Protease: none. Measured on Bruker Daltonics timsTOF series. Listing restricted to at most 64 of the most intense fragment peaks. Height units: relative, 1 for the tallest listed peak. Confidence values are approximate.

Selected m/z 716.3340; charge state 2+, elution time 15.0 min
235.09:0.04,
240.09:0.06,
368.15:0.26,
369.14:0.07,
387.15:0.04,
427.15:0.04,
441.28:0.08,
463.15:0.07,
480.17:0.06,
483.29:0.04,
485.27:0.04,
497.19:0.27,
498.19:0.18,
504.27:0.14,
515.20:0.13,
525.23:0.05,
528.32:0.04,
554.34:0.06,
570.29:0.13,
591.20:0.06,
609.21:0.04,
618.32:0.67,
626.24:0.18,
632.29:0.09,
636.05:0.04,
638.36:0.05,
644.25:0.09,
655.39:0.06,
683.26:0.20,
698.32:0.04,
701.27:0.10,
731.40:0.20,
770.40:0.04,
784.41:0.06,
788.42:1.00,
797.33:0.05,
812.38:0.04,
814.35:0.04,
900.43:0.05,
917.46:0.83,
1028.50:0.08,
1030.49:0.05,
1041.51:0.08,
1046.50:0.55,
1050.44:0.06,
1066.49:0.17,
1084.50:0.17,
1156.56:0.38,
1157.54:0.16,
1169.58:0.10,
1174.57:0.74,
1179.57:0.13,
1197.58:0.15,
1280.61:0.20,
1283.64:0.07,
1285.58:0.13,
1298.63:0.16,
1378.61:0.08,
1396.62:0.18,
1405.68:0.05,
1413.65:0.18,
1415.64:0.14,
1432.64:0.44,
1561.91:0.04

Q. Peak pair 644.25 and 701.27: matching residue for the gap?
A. Subtraction gives 57.02, which matches the residue mass of glycine (G) (57.02).

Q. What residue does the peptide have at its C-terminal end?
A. It is aspartate (D).

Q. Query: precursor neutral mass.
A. First m/z − 1.00728, then × 2: 1430.653 Da.

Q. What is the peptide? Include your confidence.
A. EQQEEGINRLTD - 99%

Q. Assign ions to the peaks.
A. 788.42 -> y(7) | 917.46 -> y(8) | 1174.57 -> y(10) | 618.32 -> y(5) | 1046.50 -> y(9) | 1156.56 -> y(10)-H2O | 497.19 -> b(4)-H2O | 368.15 -> b(3)-H2O | 1280.61 -> b(11)-H2O | 683.26 -> b(6)-H2O | 731.40 -> y(6) | 626.24 -> b(5)-H2O | 498.19 -> b(4)-NH3 | 1084.50 -> b(9) | 1066.49 -> b(9)-H2O | 1157.54 -> y(10)-NH3 | 1298.63 -> b(11) | 1197.58 -> b(10) | 504.27 -> y(4) | 515.20 -> b(4) | 1285.58 -> y(11)-NH3 | 1179.57 -> b(10)-H2O | 701.27 -> b(6) | 1169.58 -> a(10) | 644.25 -> b(5) | 1028.50 -> y(9)-H2O | 369.14 -> b(3)-NH3 | 797.33 -> b(7)-NH3 | 900.43 -> y(8)-NH3 | 387.15 -> int(QEE) | 814.35 -> b(7) | 485.27 -> int(NRLT) | 235.09 -> y(2)